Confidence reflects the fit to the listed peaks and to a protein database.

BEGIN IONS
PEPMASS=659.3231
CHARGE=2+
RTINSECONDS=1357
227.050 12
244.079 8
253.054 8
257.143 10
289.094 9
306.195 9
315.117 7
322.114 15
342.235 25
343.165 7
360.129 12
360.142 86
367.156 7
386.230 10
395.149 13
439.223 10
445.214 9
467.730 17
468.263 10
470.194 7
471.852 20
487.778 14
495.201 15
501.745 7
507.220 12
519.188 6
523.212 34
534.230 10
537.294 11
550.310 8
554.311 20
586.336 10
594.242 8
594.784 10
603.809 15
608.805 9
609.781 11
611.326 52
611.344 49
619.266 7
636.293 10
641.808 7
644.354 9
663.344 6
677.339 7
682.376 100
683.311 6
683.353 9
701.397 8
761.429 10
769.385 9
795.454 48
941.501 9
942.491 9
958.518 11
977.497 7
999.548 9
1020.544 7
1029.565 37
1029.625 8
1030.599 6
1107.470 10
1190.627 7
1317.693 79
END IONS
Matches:
1) (+57.02)-AC(+57.02)AYIAGPAPNR 85%
Modified residues: carbamidomethylation on the N-terminus and carbamidomethylation on C2; Molecular formula: C56H88N18O17S; Monoisotopic mass: 1316.6296 Da; Mass error: +1.6 ppm; Share of listed intensity explained: 30%; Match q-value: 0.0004; Neutral mass: 1316.632 Da
Assignments: y5 (554.31), y6 (611.33), y7 (682.38), y8 (795.45), y9 (958.52), y10 (1029.57), b2 (289.09), b3 (360.13), b5 (636.29), y9-NH3 (941.50)

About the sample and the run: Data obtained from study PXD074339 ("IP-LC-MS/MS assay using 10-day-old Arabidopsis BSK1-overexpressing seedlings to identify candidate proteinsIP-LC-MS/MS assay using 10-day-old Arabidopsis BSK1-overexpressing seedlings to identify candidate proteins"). Taxon: Arabidopsis thaliana. Conditions of this sample: material: seedlings; time: 10 days; extract: anti-GFP immunoprecipitation. Proteolysis: trypsin. Instrument: timsTOF Pro; fragmentation: CID.